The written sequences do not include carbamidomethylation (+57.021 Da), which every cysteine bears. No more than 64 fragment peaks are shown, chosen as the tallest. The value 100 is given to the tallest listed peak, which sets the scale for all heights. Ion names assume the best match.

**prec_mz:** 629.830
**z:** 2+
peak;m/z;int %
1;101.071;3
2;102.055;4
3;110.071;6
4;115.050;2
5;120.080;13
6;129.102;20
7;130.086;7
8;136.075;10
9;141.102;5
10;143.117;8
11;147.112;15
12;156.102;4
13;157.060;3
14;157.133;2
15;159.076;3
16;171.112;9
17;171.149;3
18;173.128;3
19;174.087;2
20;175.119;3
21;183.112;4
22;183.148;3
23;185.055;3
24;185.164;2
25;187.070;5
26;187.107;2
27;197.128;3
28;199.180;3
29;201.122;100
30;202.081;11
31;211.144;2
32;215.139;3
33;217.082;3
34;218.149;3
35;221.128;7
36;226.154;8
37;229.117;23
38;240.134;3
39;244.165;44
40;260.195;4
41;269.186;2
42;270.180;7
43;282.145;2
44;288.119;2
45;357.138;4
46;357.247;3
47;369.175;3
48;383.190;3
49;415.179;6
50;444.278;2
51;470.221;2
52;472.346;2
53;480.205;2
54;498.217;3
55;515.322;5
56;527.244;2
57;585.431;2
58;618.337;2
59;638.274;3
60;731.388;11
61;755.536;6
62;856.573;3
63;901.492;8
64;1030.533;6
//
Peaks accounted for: 147.112 y1 | 244.165 y2 | 444.278 y4 | 731.388 y7 | 901.492 y9 | 1030.533 y10 | 229.117 b2 | 415.179 b4 | 129.102 y1-18 | 130.086 y1-17 | 226.154 y2-18 | 201.122 a2 | 143.117 internal GL-28 | 159.076 internal EG-28 | 171.112 internal GL | 187.070 internal EG | 197.128 internal VP | 215.139 internal LT | 217.082 internal TD | 288.119 internal TDA | 102.055 immonium E
Call: DIEGLTDATVPK, almost certain, 99%
Mods: none; Calculated mass: 1257.6452 Da; Matched intensity: 64%; Bond coverage: 7 of 11; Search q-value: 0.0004; From protein: 40S ribosomal protein S6 (DASC09_037600, A0AAV5QPE7); Position in protein: 120-131; Measured neutral mass: 1257.645 Da

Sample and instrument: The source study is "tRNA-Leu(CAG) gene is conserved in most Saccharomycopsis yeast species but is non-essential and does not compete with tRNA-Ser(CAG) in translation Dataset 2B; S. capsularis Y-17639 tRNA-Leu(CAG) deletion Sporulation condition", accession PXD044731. The material is from Saccharomycopsis capsularis. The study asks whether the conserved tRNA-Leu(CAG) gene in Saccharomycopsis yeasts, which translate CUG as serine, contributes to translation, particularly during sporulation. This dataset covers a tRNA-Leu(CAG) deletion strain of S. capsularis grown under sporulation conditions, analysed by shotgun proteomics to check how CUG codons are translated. Conditions of this sample: strain: NRRL Y-17639; genotype: tRNA-Leu(CAG) deletion; material: cells; treatment: sporulation condition; medium: YM agar; time: 24 days at 25 °C. Peptides were produced with trypsin as the protease. Instrument = Q Exactive. Note that fragments of known charge are reported as if singly charged.